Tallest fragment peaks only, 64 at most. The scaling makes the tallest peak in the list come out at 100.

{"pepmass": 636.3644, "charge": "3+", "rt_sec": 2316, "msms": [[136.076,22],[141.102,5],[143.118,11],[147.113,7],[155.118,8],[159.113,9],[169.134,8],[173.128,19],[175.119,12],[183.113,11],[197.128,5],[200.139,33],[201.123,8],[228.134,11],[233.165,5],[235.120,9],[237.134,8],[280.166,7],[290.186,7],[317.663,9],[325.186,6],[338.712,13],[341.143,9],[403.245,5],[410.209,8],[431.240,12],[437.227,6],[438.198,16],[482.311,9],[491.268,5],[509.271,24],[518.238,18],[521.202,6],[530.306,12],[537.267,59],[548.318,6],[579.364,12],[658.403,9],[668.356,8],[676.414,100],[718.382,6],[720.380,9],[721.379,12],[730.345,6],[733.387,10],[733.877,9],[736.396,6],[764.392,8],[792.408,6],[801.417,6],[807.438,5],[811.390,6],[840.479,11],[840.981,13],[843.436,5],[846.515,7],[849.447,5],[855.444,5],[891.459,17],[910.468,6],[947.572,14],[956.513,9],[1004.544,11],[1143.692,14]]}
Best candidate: NLPPS[+27.9949]GAVPVTGIPPHVVK (prob. 80%)
Neutral mass: 1906.071 Da
Matched peaks:
147.113: y1
173.128: y3++
482.311: y4
579.364: y5
290.186: y5++
676.414: y6
338.712: y6++
846.515: y8
947.572: y9
1143.692: y11
840.479: y17++
228.134: b2
325.186: b3
537.267: b5
764.392: b8
843.436: b9-H2O
200.139: a2
509.271: a5
736.396: a8
169.134: VP-CO internal
183.113: VT-H2O internal
197.128: VP internal
201.123: VT internal
235.120: PH internal
237.134: HV internal
341.143: PS[+27.9949]GA internal
431.240: PPHV internal
438.198: PPS[+27.9949]GA internal
530.306: PPHVV internal
840.981: y17++ M+1

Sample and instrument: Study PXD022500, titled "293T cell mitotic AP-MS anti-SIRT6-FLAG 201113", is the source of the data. Sample species: Homo sapiens. Sample details: strain: HEK293T; material: cells; treatment: paclitaxel (mitotic arrest); time: mitosis; medium: DMEM with 10% fetal bovine serum; extract: anti-FLAG immunoprecipitation, in-gel digest. Digested with trypsin. Spectra were acquired by HCD fragmentation; the instrument was Q Exactive HF.